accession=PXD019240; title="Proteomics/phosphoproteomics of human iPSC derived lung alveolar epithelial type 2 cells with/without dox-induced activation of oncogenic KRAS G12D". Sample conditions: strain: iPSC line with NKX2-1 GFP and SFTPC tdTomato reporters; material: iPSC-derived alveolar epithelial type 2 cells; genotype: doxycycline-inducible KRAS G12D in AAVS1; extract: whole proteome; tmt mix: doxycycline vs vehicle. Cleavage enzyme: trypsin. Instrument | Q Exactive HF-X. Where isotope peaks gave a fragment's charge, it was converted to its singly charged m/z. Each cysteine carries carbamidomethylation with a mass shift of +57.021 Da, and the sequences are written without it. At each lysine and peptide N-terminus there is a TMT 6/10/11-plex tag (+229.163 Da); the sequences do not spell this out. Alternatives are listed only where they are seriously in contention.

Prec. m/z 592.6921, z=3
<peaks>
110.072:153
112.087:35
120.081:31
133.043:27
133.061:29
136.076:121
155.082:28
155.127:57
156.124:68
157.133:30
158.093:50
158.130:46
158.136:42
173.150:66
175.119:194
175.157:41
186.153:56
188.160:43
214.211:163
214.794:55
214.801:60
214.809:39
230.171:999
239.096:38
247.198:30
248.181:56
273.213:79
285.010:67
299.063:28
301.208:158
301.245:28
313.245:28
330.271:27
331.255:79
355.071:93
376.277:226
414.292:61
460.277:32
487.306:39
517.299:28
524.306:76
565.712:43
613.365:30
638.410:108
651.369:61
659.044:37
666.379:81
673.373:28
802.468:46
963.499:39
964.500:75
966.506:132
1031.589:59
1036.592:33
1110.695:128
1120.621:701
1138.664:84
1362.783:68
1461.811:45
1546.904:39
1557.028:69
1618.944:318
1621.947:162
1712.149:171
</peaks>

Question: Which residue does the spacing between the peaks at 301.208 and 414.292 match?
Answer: A residue mass of 113.084, that of leucine or isoleucine (L/I), matches the observed gap of 113.084.

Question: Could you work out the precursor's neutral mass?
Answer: Multiplying (m/z − 1.00728) by 3 gives a neutral mass of 1775.054 Da.

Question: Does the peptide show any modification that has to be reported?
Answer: No, nothing to report.

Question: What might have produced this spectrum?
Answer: AIHDKDYVK 99%

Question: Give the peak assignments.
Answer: {"110.072": "imm H", "136.076": "imm Y", "230.171": "cleaved tag", "273.213": "a1", "301.208": "b1", "376.277": "y1", "414.292": "b2", "613.365": "y6++", "638.410": "y3", "651.369": "b7++", "666.379": "b4", "1110.695": "y5", "1138.664": "b6", "1362.783": "y7"}

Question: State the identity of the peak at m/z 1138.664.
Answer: m/z 1138.664 is identified as b6, representing the first 6 residues (AIHDKD), charge 1+.